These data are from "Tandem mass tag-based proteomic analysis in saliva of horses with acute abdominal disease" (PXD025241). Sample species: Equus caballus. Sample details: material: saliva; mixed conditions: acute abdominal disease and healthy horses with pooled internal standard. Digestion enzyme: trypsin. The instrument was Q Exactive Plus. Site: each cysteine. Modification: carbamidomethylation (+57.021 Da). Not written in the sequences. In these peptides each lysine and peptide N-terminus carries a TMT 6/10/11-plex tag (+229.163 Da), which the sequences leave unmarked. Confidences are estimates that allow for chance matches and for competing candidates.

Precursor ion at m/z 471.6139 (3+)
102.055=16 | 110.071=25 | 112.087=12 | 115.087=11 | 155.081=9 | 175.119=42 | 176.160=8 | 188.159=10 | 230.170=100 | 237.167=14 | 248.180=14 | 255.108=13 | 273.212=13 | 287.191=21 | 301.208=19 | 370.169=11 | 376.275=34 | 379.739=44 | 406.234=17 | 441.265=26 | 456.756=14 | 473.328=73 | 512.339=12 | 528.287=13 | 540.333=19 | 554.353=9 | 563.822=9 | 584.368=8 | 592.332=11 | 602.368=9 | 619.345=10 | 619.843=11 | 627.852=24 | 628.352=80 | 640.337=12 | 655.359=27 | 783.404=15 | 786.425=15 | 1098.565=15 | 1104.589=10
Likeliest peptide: GPGVDREPK
Reliability: near certain
Close rivals: none in contention
Calculated monoisotopic mass: 1411.8189 Da; Bond coverage: 7 of 8; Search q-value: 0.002; Source protein: Desmocollin 2 (DSC2, F6UVP2); Protein positions: 172-180; Protein's organism: Equus caballus; Order not fixed by the main ion series: P2-G3
Peak annotations:
230.170: whole tag
473.328: y2
379.739: y4++
376.275: y1
655.359: b5
441.265: b3
287.191: b1
540.333: b4
406.234: b6++
102.055: imm. E
237.167: y2++
112.087: imm. R-NH3
512.339: a4
602.368: y3
563.822: y8++